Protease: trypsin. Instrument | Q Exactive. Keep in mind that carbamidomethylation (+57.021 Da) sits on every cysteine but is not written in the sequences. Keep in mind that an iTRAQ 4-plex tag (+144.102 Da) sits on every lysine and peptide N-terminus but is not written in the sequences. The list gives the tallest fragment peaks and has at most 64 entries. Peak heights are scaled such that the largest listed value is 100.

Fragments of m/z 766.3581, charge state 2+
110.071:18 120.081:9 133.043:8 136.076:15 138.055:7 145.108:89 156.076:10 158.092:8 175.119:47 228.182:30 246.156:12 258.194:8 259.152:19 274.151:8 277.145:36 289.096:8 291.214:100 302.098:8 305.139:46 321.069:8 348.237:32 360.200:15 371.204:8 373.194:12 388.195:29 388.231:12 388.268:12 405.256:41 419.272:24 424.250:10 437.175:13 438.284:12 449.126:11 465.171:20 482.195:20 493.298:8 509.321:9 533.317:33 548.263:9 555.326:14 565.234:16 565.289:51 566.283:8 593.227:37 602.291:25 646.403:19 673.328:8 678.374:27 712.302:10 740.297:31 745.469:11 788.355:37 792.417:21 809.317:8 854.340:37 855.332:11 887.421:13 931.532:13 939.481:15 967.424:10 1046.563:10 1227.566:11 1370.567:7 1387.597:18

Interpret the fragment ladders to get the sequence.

Neutral mass 1530.702 Da (precursor m/z 766.3581, 2+).

y ladder from the C-terminus, baseline water + proton = 19.018:
y1 291.214: +272.196 = K(+144.10)
y2 405.256: +114.042 = N
y3 565.289: +160.033 = C(+57.02)
y4 678.374: +113.085 = L/I
y5 792.417: +114.043 = N
y6 939.481: +147.064 = F
y8 1227.566: +288.085 = a gap (could be C(+57.02) + Q, in either order)
How far from the last y ion to MH+? 304.14 = C(+57.02) with the terminal +144.10

Starting from a proton (1.007), the b series reads from the N-terminus:
b1 305.139: +304.132 = C(+57.02) with the terminal +144.10
b2 465.171: +160.032 = C(+57.02)
b3 593.227: +128.056 = Q
b4 740.297: +147.070 = F
b5 854.340: +114.043 = N
b6 967.424: +113.084 = L/I
Between the last b ion and the whole peptide (MH+ - H2O): 546.27 = residues not identified by this step

Match = CCQFNLCNK, mass (calc.) = 1530.699 Da. Note that the steps do not separate L from I.

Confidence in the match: confident
Matched peaks: 120.081 immonium F, 133.043 immonium C(cam), 145.108 cleaved tag, 277.145 a1, 289.096 int. CQ, 291.214 y1, 305.139 b1, 388.195 y5-NH3^2+, 388.231 y2-NH3, 405.256 y2, 437.175 a2, 465.171 b2, 548.263 y3-NH3, 565.234 a3, 565.289 y3, 593.227 b3, 678.374 y4, 712.302 a4, 740.297 b4, 792.417 y5, 854.340 b5, 939.481 y6, 967.424 b6, 1227.566 y8